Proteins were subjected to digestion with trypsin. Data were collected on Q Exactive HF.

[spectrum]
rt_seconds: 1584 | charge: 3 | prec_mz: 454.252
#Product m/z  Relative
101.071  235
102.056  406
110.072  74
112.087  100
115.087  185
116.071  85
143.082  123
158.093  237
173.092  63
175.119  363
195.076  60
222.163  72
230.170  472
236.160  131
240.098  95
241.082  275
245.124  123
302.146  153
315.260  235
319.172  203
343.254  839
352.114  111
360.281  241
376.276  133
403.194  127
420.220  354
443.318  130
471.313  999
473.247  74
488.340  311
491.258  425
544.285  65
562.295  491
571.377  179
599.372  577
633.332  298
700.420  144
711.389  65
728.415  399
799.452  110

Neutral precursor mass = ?
Neutral mass: 1359.734 Da; formula: (m/z − 1.00728) × 3.

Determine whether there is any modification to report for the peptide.
Yes, a TMT 6/10/11-plex tag on the N-terminus.

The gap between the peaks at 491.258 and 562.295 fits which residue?
Between the peaks lies a gap of 71.037, matching alanine (A), for which the residue mass is 71.037.

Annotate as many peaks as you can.
m/z 175.119: y1+
m/z 319.172: y3+
m/z 420.220: y4+
m/z 491.258: y5+
m/z 562.295: y6+
m/z 633.332: y7+
m/z 343.254: b1+
m/z 471.313: b2+
m/z 599.372: b3+
m/z 728.415: b4+
m/z 799.452: b5+
m/z 158.093: y1-NH3+
m/z 245.124: y2-NH3+
m/z 302.146: y3-NH3+
m/z 403.194: y4-NH3+
m/z 473.247: y5-H2O+
m/z 544.285: y6-H2O+
m/z 711.389: b4-NH3+
m/z 315.260: a1+
m/z 443.318: a2+
m/z 571.377: a3+
m/z 700.420: a4+
m/z 115.087: int(AA-CO)
m/z 143.082: int(AA)
m/z 173.092: int(AT)
m/z 101.071: Q immonium
m/z 102.056: E immonium
m/z 112.087: R-NH3 immonium
m/z 230.170: intact tag

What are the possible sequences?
{"[+229.1629]-LQQEAAATGSR": 0.99}

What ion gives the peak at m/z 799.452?
The signal at m/z 799.452 corresponds to b5+, namely the first 5 residues (LQQEA), charge 1+.